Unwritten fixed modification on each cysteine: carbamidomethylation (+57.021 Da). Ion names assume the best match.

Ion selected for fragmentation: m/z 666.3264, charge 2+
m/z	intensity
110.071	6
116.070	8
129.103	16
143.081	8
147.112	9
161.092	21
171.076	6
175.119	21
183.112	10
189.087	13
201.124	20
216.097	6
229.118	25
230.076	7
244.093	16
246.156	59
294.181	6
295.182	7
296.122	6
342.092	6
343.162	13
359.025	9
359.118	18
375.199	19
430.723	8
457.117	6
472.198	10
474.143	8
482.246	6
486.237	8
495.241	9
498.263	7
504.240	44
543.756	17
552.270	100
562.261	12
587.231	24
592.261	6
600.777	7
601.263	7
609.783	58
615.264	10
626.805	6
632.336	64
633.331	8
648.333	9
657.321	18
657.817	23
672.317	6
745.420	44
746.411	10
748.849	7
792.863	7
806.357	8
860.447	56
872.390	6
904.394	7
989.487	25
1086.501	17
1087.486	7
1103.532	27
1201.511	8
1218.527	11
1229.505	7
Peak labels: 175.119 is y1; 246.156 is y2; 375.199 is y3; 504.240 is y4; 632.336 is y5; 745.420 is y6; 860.447 is y7; 430.723 is y7++; 989.487 is y8; 1103.532 is y9; 552.270 is y9++; 609.783 is y10++; 229.118 is b2; 343.162 is b3; 472.198 is b4; 587.231 is b5; 1086.501 is b9; 543.756 is b9++; 600.777 is y10-H2O++; 201.124 is a2; 657.321 is precursor-H2O++; 657.817 is precursor-NH3++; 216.097 is internal NE-CO; 230.076 is internal DN; 244.093 is internal NE; 359.118 is internal DNE
Peptide candidates:
- LDNEDIKEEAR (99%)
Mods: none | Calculated mass: 1330.6365 Da | Mass error: +1.3 ppm | Share of listed intensity explained: 70% | Cleavages seen: 10 of 10 | Neutral mass: 1330.638 Da | Order not shown by the fragments: none

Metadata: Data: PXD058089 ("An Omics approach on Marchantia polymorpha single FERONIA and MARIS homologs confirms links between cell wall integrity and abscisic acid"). Organism: Marchantia polymorpha. Experimental condition: run type: fraction series; material: thallus with rhizoids; pooled conditions: Tak-1, Tak-2, Mpfer-1, Mpmri-1; extract: strong cation exchange fractionation; fraction: SCX fraction 5. Digestion protease: trypsin. Acquisition details: instrument Q Exactive Plus, fragmentation HCD.